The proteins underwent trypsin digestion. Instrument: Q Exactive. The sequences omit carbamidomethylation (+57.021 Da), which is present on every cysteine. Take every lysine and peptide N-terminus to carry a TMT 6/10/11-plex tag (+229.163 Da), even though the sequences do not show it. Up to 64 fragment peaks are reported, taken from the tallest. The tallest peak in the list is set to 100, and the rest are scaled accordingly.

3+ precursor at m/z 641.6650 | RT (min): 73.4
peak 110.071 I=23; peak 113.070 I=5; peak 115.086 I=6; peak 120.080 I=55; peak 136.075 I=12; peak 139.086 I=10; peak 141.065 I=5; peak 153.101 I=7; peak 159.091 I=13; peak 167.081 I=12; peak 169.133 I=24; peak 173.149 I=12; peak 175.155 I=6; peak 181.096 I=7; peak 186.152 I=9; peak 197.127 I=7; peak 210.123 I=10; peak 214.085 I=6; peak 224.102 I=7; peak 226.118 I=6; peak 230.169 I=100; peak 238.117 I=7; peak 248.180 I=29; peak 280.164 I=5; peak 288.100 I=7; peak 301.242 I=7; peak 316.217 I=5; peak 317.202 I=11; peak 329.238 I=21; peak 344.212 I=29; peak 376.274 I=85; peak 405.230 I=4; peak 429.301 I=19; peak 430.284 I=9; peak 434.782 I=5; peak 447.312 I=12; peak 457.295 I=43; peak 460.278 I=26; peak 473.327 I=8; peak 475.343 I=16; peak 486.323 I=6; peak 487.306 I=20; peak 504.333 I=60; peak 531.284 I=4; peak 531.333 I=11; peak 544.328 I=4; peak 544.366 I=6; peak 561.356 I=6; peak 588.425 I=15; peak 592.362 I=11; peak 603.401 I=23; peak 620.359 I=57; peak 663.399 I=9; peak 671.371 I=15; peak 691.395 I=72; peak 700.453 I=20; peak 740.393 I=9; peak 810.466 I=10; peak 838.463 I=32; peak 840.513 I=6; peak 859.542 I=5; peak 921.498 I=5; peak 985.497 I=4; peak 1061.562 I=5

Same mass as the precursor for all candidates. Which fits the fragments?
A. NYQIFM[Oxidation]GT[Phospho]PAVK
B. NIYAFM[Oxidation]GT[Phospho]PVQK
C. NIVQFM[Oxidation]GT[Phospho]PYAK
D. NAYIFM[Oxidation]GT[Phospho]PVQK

B. Matched b and y ion counts: 3 for A, 10 for B, 4 for C and 8 for D.

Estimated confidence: 99%
What each peak is: 376.274 [y1], 504.333 [y2], 603.401 [y3], 700.453 [y4], 344.212 [b1], 457.295 [b2], 620.359 [b3], 691.395 [b4], 838.463 [b5], 985.497 [b6], 486.323 [y2-H2O], 487.306 [y2-NH3], 840.513 [y6-H3PO4], 921.498 [b6-CH4SO], 316.217 [a1], 429.301 [a2], 592.362 [a3], 663.399 [a4], 810.466 [a5], 169.133 [int(PV-CO)], 197.127 [int(PV)], 120.080 [F immonium], 136.075 [Y immonium], 230.169 [tag ion]